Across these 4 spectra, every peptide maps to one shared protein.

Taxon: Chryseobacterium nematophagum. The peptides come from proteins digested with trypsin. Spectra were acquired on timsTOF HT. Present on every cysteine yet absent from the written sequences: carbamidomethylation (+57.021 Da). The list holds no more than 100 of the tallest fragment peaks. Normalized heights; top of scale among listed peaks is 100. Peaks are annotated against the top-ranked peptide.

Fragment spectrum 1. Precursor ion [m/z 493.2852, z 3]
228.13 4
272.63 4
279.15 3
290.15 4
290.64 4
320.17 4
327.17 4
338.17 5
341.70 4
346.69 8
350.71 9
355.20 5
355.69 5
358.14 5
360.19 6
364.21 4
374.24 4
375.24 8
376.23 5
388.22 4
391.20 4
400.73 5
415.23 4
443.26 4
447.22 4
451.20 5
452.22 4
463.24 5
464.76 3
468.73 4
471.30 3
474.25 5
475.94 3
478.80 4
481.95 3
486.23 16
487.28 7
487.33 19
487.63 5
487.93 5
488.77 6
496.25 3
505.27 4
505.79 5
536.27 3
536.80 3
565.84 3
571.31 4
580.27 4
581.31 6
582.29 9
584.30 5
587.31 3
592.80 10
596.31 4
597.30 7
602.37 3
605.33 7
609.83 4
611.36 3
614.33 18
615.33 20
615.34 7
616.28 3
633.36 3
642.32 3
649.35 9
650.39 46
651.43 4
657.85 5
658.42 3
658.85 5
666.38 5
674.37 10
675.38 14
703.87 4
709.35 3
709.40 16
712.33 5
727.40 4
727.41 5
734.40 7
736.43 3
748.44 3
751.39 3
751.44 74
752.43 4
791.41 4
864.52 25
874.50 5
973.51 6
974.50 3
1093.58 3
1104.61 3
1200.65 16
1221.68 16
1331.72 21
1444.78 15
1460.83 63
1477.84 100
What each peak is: 1477.84 is parent+, 751.44 is y6+, 650.39 is y5+, 864.52 is y7+, 1331.72 is b11+, 487.33 is y4+, 614.33 is b5+, 486.23 is b4+, 709.40 is b6-H2O+, 1221.68 is y10+, 1200.65 is b10-H2O+, 675.38 is y11++, 597.30 is b5-NH3+, 487.28 is parent-H2O+++, 734.40 is y6-NH3+, 973.51 is b8-H2O+, 666.38 is b11++, 358.14 is int(QND), 355.20 is b6-H2O++, 727.41 is b6+, 355.69 is b6-NH3++, 657.85 is b11-NH3++, 376.23 is y6++, 391.20 is int(YIN), 228.13 is int(IN), 609.83 is b10++, 374.24 is y3+, 364.21 is b6++, 596.31 is b5-H2O+, 974.50 is b8-NH3+, 496.25 is b8++, 633.36 is y5-NH3+, 1104.61 is b9+, 611.36 is y10++
Best candidate: KQNDKLTYINIK (99%)

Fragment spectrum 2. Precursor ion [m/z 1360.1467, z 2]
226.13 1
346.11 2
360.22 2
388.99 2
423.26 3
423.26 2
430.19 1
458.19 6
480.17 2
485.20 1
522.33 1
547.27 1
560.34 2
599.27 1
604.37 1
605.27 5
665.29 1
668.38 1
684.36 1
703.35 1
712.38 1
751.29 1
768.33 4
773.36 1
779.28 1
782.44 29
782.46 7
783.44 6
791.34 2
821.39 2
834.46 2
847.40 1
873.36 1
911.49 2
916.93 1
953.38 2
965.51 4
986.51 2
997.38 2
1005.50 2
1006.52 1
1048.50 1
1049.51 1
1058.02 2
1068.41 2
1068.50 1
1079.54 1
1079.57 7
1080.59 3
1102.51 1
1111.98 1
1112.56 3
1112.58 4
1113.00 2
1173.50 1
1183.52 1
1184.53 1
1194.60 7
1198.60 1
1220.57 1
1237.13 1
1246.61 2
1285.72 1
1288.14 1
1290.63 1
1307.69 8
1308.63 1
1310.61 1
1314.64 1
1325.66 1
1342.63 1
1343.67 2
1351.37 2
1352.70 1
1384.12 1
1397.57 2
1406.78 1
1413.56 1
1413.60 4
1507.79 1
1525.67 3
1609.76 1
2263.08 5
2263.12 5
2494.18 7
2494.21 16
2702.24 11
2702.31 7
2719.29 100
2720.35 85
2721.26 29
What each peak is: 2719.29 is parent+, 782.44 is y6+, 1307.69 is y11+, 1079.57 is y9+, 1194.60 is y10+, 458.19 is b4+, 605.27 is b5+, 768.33 is b6+, 965.51 is y8-NH3+, 1525.67 is b13+, 423.26 is y3+, 997.38 is b8+, 911.49 is y7+, 1058.02 is y18++, 1049.51 is y18-NH3++, 1507.79 is y13+, 1406.78 is y12+, 751.29 is b6-NH3+, 522.33 is y4+
Best candidate: DNDIFYDNSQTVLDPAEPYVYLK (99%)

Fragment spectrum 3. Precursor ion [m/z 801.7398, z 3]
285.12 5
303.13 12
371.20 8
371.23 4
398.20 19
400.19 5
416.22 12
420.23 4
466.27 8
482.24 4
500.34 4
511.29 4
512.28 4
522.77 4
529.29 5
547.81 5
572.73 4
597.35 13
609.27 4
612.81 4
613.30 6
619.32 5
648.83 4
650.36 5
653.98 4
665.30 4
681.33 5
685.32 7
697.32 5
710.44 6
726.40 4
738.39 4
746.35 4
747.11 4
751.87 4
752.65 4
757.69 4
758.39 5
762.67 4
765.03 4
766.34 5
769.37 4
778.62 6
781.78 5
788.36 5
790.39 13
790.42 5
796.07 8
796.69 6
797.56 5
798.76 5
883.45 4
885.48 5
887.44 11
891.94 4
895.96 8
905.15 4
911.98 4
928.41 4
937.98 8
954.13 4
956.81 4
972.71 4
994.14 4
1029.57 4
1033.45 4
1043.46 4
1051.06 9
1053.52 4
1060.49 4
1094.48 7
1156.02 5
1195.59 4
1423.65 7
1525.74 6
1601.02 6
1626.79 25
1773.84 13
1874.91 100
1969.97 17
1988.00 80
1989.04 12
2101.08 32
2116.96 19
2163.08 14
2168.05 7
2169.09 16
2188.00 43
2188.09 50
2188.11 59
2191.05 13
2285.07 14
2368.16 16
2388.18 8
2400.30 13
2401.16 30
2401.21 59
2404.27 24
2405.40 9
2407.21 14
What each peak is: 1874.91 is y16+, 1988.00 is y17+, 2188.11 is y19+, 2101.08 is y18+, 1626.79 is y14+, 398.20 is b4-H2O+, 1969.97 is y17-H2O+, 597.35 is y4+, 1773.84 is y15+, 303.13 is b3+, 416.22 is b4+, 887.44 is y15++, 796.07 is parent-NH3+++, 1525.74 is y13+, 710.44 is y5+, 285.12 is b3-H2O+, 529.29 is b5+, 612.81 is y10++, 511.29 is b5-H2O+, 512.28 is b5-NH3+
Best candidate: TNSIITFTETAGNNNDIFFRK (99%)

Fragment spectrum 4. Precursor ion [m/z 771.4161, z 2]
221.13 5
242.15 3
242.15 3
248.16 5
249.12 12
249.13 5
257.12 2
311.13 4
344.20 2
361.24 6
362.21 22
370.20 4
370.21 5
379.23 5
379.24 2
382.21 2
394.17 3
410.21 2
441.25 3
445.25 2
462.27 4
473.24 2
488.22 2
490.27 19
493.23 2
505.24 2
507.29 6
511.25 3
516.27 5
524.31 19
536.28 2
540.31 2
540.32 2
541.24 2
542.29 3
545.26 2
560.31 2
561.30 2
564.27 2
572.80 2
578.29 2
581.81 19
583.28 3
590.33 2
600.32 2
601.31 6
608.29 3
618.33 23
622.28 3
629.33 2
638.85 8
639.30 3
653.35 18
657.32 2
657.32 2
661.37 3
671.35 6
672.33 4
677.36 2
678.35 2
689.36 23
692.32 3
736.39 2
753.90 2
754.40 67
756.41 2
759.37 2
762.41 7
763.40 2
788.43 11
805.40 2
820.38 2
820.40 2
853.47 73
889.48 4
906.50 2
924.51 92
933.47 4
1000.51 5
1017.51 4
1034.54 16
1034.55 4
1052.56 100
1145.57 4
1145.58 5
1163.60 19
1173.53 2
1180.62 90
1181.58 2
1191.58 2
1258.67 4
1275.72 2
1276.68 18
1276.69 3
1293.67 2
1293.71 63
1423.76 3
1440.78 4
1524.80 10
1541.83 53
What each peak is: 1052.56 is y9+, 924.51 is y8+, 1180.62 is y10+, 853.47 is y7+, 754.40 is y6+, 1293.71 is y11+, 1541.83 is parent+, 689.36 is b6+, 618.33 is b5+, 362.21 is b3+, 490.27 is b4+, 524.31 is y4+, 1163.60 is y10-NH3+, 581.81 is y10-H2O++, 653.35 is y5+, 1276.68 is y11-NH3+, 249.12 is b2+, 788.43 is b7+, 638.85 is y11-NH3++, 762.41 is parent-H2O++, 671.35 is b6-H2O+, 601.31 is b5-NH3+, 361.24 is y3+, 221.13 is a2+, 1000.51 is b9-H2O+, 248.16 is y2+, 370.21 is int(IQQ), 1440.78 is y12+, 672.33 is b6-NH3+, 1034.55 is y9-H2O+, 889.48 is b8+, 462.27 is a4+, 661.37 is a6+, 441.25 is int(IQQA), 242.15 is int(IQ), 493.23 is int(VTEY), 590.33 is a5+, 1181.58 is b10+, 736.39 is y6-H2O+, 257.12 is int(QQ), 906.50 is y8-H2O+, 600.32 is b5-H2O+, 344.20 is b3-H2O+, 473.24 is b4-NH3+
Best candidate: TFIQQAVTEYITK (99%)

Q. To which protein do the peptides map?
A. Peptidase M12A domain-containing protein (D1632_10425, A0A3M7LB54).

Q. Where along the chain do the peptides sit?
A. TFIQQAVTEYITK (125-137), TNSIITFTETAGNNNDIFFRK (138-158), DNDIFYDNSQTVLDPAEPYVYLK (382-404), KQNDKLTYINIK (444-455).

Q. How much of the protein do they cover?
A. The covered part amounts to 69 of 610 residues (11%).